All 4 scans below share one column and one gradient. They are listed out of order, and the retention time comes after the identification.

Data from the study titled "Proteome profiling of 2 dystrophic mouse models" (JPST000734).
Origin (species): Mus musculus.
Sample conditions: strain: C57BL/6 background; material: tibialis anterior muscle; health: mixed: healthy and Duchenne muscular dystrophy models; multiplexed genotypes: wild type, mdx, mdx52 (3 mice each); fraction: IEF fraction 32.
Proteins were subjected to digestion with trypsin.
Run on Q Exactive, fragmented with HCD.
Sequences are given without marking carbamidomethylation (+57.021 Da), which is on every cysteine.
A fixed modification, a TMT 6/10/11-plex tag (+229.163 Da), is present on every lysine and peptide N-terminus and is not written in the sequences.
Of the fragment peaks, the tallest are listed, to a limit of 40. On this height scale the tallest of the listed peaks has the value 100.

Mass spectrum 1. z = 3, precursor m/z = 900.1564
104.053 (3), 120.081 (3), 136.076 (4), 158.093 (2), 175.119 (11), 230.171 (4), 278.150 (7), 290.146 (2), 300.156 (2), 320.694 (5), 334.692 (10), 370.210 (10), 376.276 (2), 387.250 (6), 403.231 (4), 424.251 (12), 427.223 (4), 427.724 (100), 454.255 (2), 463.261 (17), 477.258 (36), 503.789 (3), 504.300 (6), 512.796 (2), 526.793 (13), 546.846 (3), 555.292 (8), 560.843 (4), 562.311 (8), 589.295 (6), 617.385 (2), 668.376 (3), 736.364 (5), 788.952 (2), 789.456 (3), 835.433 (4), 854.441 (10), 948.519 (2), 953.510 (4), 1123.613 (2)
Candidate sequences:
* GHMLADVVAIIGTQDIVFGEIDR (99%)
Peak assignments:
104.053 3 immonium M
120.081 3 immonium F
136.076 4 ?
158.093 2 y1-NH3
175.119 11 y1
230.171 4 cleaved tag
278.150 7 b3++
290.146 2 y2
300.156 2 internal-LAD
320.694 5 ?
334.692 10 b4++
370.210 10 b5++
376.276 2 ?
387.250 6 ?
403.231 4 y3
424.251 12 b2
427.223 4 ?
427.724 100 b6++
454.255 2 ?
463.261 17 ?
477.258 36 b7++
503.789 3 ?
504.300 6 ?
512.796 2 ?
526.793 13 b8++
546.846 3 ?
555.292 8 b3
560.843 4 ?
562.311 8 b9++
589.295 6 y5
617.385 2 ?
668.376 3 b4
736.364 5 y6
788.952 2 ?
789.456 3 ?
835.433 4 y7
854.441 10 b6
948.519 2 y8
953.510 4 b7
1123.613 2 b9
RT: 60.3 min

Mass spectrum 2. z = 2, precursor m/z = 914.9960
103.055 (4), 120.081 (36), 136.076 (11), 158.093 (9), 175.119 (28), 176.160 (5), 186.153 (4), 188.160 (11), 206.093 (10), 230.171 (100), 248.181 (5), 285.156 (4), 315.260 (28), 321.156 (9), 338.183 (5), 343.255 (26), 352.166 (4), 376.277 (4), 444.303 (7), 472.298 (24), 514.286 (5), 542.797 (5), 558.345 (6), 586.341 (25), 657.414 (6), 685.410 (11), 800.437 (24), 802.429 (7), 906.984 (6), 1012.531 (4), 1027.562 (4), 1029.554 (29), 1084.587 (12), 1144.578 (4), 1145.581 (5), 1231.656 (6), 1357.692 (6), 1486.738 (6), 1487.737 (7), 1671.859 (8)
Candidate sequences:
* IENVDNLGFFIYR (99%)
Peak assignments:
103.055 4 ?
120.081 36 immonium F
136.076 11 immonium Y
158.093 9 y1-NH3
175.119 28 y1
176.160 5 ?
186.153 4 ?
188.160 11 ?
206.093 10 ?
230.171 100 cleaved tag
248.181 5 ?
285.156 4 internal-NLG
315.260 28 a1
321.156 9 y2-NH3
338.183 5 y2
343.255 26 b1
352.166 4 internal-GFF
376.277 4 ?
444.303 7 a2
472.298 24 b2
514.286 5 ?
542.797 5 ?
558.345 6 a3
586.341 25 b3
657.414 6 a4
685.410 11 b4
800.437 24 b5
802.429 7 y6
906.984 6 ?
1012.531 4 y8-NH3
1027.562 4 b7
1029.554 29 y8
1084.587 12 b8
1144.578 4 y9
1145.581 5 y9 M+1
1231.656 6 b9
1357.692 6 y11
1486.738 6 y12
1487.737 7 y12 M+1
1671.859 8 ?
RT: 58.4 min

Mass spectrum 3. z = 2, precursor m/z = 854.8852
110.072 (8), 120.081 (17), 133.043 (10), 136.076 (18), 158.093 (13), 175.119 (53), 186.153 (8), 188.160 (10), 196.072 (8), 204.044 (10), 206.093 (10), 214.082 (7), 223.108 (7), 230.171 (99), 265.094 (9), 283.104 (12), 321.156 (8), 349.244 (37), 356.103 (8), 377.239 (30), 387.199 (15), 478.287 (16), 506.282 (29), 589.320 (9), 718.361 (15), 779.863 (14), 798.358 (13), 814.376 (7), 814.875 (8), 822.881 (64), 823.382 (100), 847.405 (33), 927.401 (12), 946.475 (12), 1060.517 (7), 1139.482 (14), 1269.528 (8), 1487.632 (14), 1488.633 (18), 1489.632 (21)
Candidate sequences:
* FEM[Oxidation]EEVNCSYR (99%)
Peak assignments:
110.072 8 ?
120.081 17 immonium F
133.043 10 immonium C(cam)
136.076 18 immonium Y
158.093 13 y1-NH3
175.119 53 y1
186.153 8 ?
188.160 10 ?
196.072 8 ?
204.044 10 ?
206.093 10 ?
214.082 7 ?
223.108 7 ?
230.171 99 cleaved tag
265.094 9 ?
283.104 12 ?
321.156 8 y2-NH3
349.244 37 a1
356.103 8 ?
377.239 30 b1
387.199 15 ?
478.287 16 a2
506.282 29 b2
589.320 9 b3-CH4SO
718.361 15 b4-CH4SO
779.863 14 ?
798.358 13 y6
814.376 7 ?
814.875 8 ?
822.881 64 precursor-CH4SO++
823.382 100 precursor-CH4SO++ M+1
847.405 33 b5-CH4SO
927.401 12 y7
946.475 12 b6-CH4SO
1060.517 7 b7-CH4SO
1139.482 14 y9-CH4SO
1269.528 8 ?
1487.632 14 ?
1488.633 18 ?
1489.632 21 ?
RT: 33.0 min

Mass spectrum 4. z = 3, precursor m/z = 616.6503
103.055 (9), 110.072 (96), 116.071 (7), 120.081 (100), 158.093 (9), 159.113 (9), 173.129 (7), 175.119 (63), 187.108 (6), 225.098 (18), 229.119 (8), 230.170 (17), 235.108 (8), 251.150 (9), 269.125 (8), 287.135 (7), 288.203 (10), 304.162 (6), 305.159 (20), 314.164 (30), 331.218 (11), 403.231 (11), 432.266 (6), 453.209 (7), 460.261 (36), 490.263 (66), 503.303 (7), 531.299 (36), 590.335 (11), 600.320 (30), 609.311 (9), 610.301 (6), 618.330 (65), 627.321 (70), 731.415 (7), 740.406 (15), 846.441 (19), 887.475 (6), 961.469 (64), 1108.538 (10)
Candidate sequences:
* TEASIDDFIHSVER (99%)
Peak assignments:
103.055 9 ?
110.072 96 immonium H
116.071 7 ?
120.081 100 immonium F
158.093 9 y1-NH3
159.113 9 internal-SV-CO
173.129 7 ?
175.119 63 y1
187.108 6 internal-SV
225.098 18 internal-HS
229.119 8 internal-ID
230.170 17 cleaved tag
235.108 8 ?
251.150 9 internal-IH
269.125 8 ?
287.135 7 y2-NH3
288.203 10 ?
304.162 6 y2
305.159 20 y5-H2O++
314.164 30 y5++
331.218 11 b1
403.231 11 y3
432.266 6 a2
453.209 7 internal-HSVE
460.261 36 b2
490.263 66 y4
503.303 7 a3
531.299 36 b3
590.335 11 a4
600.320 30 b4-H2O
609.311 9 y5-H2O
610.301 6 y5-NH3
618.330 65 b4
627.321 70 y5
731.415 7 b5
740.406 15 y6
846.441 19 b6
887.475 6 y7
961.469 64 b7
1108.538 10 b8
RT: 51.0 min